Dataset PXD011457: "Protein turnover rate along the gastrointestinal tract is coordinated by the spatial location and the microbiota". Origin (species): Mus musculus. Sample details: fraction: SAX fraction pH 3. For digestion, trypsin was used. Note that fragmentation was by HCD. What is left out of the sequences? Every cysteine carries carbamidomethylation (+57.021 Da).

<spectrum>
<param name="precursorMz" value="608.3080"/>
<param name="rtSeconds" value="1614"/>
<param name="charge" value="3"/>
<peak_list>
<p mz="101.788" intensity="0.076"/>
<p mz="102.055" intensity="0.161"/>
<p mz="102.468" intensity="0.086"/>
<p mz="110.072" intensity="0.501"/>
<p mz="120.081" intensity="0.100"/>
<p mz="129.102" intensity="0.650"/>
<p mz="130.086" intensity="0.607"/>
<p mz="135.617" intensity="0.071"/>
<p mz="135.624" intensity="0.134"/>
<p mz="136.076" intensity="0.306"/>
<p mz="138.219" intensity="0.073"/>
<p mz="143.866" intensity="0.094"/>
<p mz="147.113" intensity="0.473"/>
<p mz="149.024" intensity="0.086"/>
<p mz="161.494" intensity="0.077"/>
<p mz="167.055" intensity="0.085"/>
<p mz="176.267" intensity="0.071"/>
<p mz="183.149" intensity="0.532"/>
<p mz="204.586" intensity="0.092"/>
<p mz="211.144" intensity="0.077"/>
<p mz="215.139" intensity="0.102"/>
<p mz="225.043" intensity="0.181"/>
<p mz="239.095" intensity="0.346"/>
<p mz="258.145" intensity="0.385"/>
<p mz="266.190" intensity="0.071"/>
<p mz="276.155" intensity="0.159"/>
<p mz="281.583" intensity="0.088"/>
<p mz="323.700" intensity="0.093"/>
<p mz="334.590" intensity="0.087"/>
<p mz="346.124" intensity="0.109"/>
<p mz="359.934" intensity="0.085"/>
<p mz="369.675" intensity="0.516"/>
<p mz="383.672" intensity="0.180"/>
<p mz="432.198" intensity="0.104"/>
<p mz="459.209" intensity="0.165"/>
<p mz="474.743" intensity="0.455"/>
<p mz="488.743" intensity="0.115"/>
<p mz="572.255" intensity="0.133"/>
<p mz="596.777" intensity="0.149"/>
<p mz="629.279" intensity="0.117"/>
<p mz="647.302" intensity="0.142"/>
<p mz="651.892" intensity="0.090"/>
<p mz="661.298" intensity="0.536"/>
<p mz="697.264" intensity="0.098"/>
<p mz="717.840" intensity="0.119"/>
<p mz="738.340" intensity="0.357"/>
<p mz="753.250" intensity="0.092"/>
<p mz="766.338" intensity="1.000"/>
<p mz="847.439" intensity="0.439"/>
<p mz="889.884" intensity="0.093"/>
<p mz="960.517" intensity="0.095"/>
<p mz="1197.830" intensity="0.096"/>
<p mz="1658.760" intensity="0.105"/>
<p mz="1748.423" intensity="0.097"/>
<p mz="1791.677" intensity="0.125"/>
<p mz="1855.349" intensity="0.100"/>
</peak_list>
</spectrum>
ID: HYRDGHPITDELLEK
Match probability: 0.99
Chemical formula: C80H123N23O26
Theoretical neutral mass: 1821.9010 Da
Share of listed intensity explained: 65%
Bond coverage: 10 of 14
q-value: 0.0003
Measured neutral mass: 1821.902 Da
Order taken from the database: H1-D4, T9-D10
Fragment ions: 766.338 [b6], 129.102 [y1-H2O], 130.086 [y1-NH3], 661.298 [b11²⁺], 183.149 [internal PI-CO], 110.072 [immonium H], 147.113 [y1], 847.439 [y7], 258.145 [y2-H2O], 738.340 [a6], 136.076 [immonium Y], 383.672 [b6²⁺], 459.209 [internal ITDE], 102.055 [immonium E], 276.155 [y2], 596.777 [b10²⁺], 572.255 [b4], 717.840 [b12²⁺], 629.279 [b5], 488.743 [b8²⁺], 346.124 [internal TDE], 432.198 [b7²⁺], 215.139 [internal IT], 960.517 [y8], 211.144 [internal PI]